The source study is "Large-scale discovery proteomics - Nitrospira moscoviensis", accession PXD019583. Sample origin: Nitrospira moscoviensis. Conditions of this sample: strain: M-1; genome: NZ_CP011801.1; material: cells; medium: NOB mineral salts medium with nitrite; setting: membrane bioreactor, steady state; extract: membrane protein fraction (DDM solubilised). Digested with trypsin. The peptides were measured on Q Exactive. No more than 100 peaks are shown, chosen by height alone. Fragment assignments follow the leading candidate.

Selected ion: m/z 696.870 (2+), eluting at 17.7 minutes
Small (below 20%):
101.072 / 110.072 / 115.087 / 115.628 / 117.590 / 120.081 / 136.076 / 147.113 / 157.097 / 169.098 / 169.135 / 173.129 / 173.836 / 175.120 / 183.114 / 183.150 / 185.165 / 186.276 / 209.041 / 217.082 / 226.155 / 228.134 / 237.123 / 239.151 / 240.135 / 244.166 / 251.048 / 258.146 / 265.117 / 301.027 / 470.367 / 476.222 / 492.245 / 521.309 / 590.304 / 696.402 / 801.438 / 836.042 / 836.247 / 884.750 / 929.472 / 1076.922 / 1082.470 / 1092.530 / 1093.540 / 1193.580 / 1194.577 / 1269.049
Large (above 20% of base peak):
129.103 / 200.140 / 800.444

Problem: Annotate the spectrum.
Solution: 175.12: y1 +R, 590.30: y5, 800.44: y7 +PI, 929.47: y8 +E, 1092.53: y9 +Y, 1193.58: y10 +T, 200.14: b2 +AK, 476.22: y4-NH3, 183.11: b2-NH3, 120.08: F immonium, 136.08: Y immonium, 1093.54: y9 M+1, 1194.58: y10 M+1

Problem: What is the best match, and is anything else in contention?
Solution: AKTYEPIPNGFR
Confidence in the match: 99%
Lower-ranked matches: nothing close

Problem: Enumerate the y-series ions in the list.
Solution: y1, y5, y7, y8, y9 and y10.

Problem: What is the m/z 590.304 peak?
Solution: That peak, m/z 590.304, is y5: the last 5 residues (PNGFR), charge 1+.

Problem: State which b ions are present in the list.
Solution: b2.